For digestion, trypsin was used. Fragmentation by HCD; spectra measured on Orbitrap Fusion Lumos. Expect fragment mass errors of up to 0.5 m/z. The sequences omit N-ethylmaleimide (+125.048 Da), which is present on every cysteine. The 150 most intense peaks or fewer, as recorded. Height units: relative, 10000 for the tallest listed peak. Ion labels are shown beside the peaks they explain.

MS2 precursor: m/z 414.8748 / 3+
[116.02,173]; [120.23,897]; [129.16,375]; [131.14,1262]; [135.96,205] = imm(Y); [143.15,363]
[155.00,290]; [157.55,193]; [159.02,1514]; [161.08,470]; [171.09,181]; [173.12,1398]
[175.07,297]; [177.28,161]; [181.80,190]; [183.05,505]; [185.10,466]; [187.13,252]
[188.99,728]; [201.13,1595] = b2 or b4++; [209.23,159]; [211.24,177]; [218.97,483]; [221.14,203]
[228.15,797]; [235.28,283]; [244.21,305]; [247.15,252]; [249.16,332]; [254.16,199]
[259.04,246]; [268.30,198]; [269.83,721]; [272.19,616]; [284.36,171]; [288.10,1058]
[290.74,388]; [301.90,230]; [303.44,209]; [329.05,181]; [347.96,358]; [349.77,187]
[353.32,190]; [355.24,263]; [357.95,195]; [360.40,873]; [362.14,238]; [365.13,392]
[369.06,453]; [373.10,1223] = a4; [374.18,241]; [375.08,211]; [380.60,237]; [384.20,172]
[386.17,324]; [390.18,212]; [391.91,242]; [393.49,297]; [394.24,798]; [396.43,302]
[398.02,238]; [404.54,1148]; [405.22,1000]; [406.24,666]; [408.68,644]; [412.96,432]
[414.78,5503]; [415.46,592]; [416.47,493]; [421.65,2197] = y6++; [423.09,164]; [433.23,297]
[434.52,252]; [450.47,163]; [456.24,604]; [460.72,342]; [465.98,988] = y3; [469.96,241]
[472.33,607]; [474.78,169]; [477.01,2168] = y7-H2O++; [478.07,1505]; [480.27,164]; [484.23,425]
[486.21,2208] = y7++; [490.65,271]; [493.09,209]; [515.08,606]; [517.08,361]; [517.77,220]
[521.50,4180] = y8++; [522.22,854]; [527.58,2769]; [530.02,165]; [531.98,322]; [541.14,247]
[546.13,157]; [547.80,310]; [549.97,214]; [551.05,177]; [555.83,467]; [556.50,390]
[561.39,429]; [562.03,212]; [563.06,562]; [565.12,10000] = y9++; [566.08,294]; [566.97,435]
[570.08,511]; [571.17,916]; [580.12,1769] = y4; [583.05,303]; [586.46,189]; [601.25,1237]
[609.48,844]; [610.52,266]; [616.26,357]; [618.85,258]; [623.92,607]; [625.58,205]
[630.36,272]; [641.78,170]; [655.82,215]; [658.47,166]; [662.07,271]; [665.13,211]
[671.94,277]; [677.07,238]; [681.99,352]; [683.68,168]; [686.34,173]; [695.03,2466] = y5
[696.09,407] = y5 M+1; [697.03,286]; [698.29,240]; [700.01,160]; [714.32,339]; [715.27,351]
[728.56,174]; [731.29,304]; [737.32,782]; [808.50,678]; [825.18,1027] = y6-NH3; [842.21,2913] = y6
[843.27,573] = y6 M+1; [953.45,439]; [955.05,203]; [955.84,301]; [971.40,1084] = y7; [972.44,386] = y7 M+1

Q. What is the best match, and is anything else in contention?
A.
  LSAEFDNYRK (99%)